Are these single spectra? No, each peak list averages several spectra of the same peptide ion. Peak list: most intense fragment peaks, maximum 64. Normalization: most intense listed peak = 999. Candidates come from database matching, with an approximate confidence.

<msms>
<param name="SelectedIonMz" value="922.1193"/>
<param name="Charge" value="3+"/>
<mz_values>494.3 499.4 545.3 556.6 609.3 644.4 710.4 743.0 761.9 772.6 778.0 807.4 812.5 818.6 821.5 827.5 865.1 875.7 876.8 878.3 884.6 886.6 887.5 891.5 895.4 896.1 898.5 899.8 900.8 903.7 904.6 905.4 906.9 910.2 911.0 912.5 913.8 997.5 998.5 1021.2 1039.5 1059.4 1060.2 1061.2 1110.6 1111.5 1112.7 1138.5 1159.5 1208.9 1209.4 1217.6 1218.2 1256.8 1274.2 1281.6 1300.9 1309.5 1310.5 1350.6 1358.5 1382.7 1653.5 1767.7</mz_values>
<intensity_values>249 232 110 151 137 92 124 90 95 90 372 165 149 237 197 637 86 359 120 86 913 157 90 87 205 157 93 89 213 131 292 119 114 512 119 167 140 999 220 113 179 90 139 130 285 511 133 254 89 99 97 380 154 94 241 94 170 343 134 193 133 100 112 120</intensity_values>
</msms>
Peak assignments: 545.3 y5; 644.4 y6 +V; 772.6 y7 +Q; 997.5 y9 +PQ; 499.4 y9 2+; 1111.5 y10 +N; 556.6 y10 2+; 1281.6 y12 +GL; 912.5 b8; 1059.4 b9 +F; 827.5 b14 2+; 1767.7 b15 +N; 884.6 b15 2+; 1110.6 b19 2+; 1217.6 b21 2+ +DV; 1274.2 b22 2+ +L; 1309.5 b23 2+ +A; 895.4 b8-NH3; 761.9 b13-H2O 2+; 818.6 b14-H2O 2+; 875.7 b15-H2O 2+; 1382.7 y13 or b11; 998.5 y9 iso1; 1112.7 y10 iso1
Proposed peptide: HITDQIGM(ox)FC(cam)YTGLNPQQVDVLAK (prob. 99%)
Formula: C121H190N32O38S2 | Theoretical neutral mass: 2763.3360 Da

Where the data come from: The biological source of the sample is Schizosaccharomyces pombe. The spectra were recorded with CID fragmentation. MS2 resolution: low (0.5 m/z tolerance).